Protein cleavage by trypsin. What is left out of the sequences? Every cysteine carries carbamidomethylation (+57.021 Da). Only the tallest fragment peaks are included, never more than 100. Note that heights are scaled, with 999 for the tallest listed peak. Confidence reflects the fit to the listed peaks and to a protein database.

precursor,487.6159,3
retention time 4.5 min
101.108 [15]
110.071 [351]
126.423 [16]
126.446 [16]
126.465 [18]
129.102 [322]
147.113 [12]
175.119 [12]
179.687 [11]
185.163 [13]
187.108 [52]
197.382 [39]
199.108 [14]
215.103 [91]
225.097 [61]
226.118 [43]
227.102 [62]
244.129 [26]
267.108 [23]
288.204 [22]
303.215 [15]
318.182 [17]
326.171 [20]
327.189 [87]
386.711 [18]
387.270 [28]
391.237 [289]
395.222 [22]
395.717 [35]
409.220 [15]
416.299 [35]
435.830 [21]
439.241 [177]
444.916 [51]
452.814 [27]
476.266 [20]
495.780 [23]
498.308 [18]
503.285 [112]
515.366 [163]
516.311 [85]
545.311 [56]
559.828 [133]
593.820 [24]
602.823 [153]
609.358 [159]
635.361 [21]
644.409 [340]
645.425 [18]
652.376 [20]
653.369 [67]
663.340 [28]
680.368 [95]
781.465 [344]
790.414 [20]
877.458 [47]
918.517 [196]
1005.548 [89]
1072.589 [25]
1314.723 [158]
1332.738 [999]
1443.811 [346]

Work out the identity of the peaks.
{"y1": 147.113, "y2": 303.215, "y3": 416.299, "y4": 515.366, "y5": 644.409, "y6": 781.465, "y6++": 391.237, "y7": 918.517, "y8": 1005.548, "y8++": 503.285, "y9++": 559.828, "y10++": 609.358, "y11": 1332.738, "y11+++": 444.916, "b2": 244.129, "b6": 680.368, "b7++": 409.220, "b11": 1314.723, "y1-H2O": 129.102, "b2-H2O": 226.118, "b2-NH3": 227.102, "b3-NH3": 326.171, "b6-NH3": 663.340, "a1": 101.108, "a6": 652.376, "int DV-CO": 187.108, "int DV": 215.103, "int SH": 225.097, "int HE": 267.108, "imm H": 110.071}

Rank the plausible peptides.
KDVLSHHEVLRK (prob. 99%)